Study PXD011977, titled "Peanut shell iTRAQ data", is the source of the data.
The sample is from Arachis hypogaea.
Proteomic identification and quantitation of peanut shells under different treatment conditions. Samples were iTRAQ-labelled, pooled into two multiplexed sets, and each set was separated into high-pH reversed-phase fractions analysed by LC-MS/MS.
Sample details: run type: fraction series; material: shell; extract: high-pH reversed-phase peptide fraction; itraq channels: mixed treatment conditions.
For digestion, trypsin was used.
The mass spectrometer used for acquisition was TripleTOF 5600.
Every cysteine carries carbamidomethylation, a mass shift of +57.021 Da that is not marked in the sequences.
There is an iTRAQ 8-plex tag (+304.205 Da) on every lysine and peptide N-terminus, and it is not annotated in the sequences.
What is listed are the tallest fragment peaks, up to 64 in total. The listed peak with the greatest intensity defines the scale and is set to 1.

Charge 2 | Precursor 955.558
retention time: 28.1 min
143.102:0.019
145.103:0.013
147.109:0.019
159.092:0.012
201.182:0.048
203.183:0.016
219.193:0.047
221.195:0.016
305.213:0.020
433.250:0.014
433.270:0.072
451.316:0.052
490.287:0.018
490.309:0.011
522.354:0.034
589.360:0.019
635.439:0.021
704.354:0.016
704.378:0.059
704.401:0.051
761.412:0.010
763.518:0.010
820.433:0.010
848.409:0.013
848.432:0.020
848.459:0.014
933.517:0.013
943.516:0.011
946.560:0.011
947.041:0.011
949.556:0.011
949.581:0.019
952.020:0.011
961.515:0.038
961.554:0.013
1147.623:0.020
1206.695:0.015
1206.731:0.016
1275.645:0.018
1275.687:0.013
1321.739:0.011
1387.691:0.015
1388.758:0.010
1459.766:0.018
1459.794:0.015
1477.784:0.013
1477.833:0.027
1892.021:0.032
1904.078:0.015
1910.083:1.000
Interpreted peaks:
m/z 451.316: y1 +K
m/z 522.354: y2 +A
m/z 635.439: y3 +L
m/z 949.581: y5 +WQ
m/z 1206.731: y8 +GSI
m/z 1321.739: y9 +D
m/z 1477.833: y11 +GV
m/z 433.270: b1 +Q
m/z 490.287: b2 +G
m/z 589.360: b3 +V
m/z 704.378: b4 +D
m/z 761.412: b5 +G
m/z 848.432: b6 +S
m/z 961.515: b7 +I
m/z 1147.623: b8 +W
m/z 1275.645: b9 +Q
m/z 1388.758: b10 +L
m/z 1459.794: b11 +A
m/z 943.516: b7-H2O
m/z 946.560: precursor-H2O^2
m/z 947.041: precursor-NH3^2
m/z 1910.083: precursor
m/z 159.092: imm W
m/z 305.213: cleaved tag
Peptide candidates:
1. QGVDGSIWQLAK, 99%
Modified residues: only the fixed ones
Chemical formula: C72[13C]14H140N22[15N]2O24
Calculated mass: 1909.0883 Da
Bonds covered: 11 of 11
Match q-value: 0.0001
Order not fixed by the main ion series: none